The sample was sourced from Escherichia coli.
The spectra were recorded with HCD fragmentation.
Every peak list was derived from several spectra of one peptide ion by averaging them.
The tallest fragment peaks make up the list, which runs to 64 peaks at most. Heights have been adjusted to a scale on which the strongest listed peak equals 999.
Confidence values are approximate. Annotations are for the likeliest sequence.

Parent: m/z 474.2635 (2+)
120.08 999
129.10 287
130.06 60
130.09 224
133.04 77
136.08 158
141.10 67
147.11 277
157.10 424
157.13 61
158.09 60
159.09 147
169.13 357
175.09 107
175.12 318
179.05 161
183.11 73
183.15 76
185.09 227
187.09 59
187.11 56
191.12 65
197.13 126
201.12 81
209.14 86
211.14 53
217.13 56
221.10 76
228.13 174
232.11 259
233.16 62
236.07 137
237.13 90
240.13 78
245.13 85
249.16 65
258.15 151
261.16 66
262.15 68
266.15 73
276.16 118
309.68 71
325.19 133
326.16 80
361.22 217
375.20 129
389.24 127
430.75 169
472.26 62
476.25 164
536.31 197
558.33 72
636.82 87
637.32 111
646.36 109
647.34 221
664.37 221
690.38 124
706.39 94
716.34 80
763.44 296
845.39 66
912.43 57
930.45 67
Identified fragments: 147.11 is y1; 389.24 is y3; 536.31 is y4; 664.37 is y5; 763.44 is y6; 430.75 is y7++; 185.09 is b2; 129.10 is y1-H2O; 130.09 is y1-NH3; 258.15 is y2-H2O; 646.36 is y5-H2O; 647.34 is y5-NH3; 266.15 is b3-H2O; 157.10 is a2; 169.13 is int(PV-CO); 197.13 is int(PV); 228.13 is int(VQ); 233.16 is int(FL-CO); 261.16 is int(FL); 325.19 is int(PVQ); 375.20 is int(VQF); 472.26 is int(PVQF); 120.08 is F immonium
Proposed peptide: SPVQFLEK
Probability: 99%
Chemical formula: C44H70N10O13
Order not fixed by the main ion series: L6-E7